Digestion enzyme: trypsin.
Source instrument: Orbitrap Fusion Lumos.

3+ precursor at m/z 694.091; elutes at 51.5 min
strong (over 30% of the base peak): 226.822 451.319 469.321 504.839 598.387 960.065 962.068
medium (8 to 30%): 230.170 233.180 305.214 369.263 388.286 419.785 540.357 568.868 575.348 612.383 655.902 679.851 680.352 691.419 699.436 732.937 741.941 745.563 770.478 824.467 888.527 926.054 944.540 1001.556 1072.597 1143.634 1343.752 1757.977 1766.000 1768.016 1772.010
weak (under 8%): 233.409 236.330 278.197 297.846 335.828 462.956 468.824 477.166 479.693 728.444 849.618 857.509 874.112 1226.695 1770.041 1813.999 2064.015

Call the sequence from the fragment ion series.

The neutral mass calculated from the precursor m/z 694.091 and charge 3+ is 2079.251 Da.

y ladder as read from the C-terminus, with water plus a proton (19.018) as the base:
y1 451.319: +432.301 = K(+304.21)
y2 598.387: +147.068 = F
y3 699.436: +101.049 = T
y4 770.478: +71.042 = A
y5 857.509: +87.031 = S
y6 944.540: +87.031 = S
y7 1001.556: +57.016 = G
y8 1072.597: +71.041 = A
y9 1143.634: +71.037 = A
y11 1343.752: +200.118 = tentatively L/I + S, or T + V, order unknown
Step from the final y ion to the whole peptide (MH+): 736.51 = K(+304.21) with the terminal +304.21

Combined: (tmtpro)-K(tmtpro)[gap 200.118]AAGSSATFK(tmtpro). These steps give only the mass of each gap.

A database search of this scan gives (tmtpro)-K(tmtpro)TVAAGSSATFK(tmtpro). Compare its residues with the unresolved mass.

The gap of 200.118 is TV, calculated 200.116.
Its calculated mass is 2079.251 Da, and the precursor gives 2079.251.

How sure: 99%
Ions assigned:
intact tag 305.21
b(1)²⁺ 369.26
b(2)²⁺ 419.79
y(1) 451.32
b(3)²⁺ 469.32
b(4)²⁺ 504.84
b(5)²⁺ 540.36
b(6)²⁺ 568.87
y(2) 598.39
b(7)²⁺ 612.38
b(8)²⁺ 655.90
b(9)²⁺ 691.42
y(3) 699.44
b(10)-H2O²⁺ 732.94
b(10)²⁺ 741.94
y(4) 770.48
y(5) 857.51
y(6) 944.54
y(7) 1001.56
y(8) 1072.60
y(9) 1143.63
y(11) 1343.75